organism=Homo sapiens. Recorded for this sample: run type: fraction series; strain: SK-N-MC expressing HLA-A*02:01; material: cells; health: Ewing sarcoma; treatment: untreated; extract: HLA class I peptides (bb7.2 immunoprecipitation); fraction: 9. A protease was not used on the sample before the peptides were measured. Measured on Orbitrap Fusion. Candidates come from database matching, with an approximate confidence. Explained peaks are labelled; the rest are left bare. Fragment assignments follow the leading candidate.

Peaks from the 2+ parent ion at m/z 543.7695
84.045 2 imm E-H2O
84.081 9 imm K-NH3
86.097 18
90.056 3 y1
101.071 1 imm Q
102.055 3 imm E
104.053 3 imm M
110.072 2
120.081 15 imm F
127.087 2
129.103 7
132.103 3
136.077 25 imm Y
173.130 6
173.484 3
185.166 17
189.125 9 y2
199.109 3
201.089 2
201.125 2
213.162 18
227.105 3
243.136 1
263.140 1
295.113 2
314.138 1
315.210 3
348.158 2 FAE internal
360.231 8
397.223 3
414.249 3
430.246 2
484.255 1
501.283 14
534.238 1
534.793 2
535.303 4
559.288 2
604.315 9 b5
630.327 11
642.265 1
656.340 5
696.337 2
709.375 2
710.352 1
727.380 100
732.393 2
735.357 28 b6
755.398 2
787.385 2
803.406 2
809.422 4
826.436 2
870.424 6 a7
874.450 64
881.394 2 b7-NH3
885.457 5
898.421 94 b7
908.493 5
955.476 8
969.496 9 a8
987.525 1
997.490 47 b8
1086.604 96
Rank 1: KQFAEMYVA
Certainty: near certain, 99%
Competing matches: n/a
PTMs: none | Theoretical neutral mass: 1085.5216 Da | Error: +2.6 ppm | Backbone bonds with an ion: 4 of 8 | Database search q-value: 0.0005 | Protein: Elongation factor 2 (EEF2, P13639) | Location: 226-234 | Taxon: Homo sapiens | Order taken from the database: K1-E5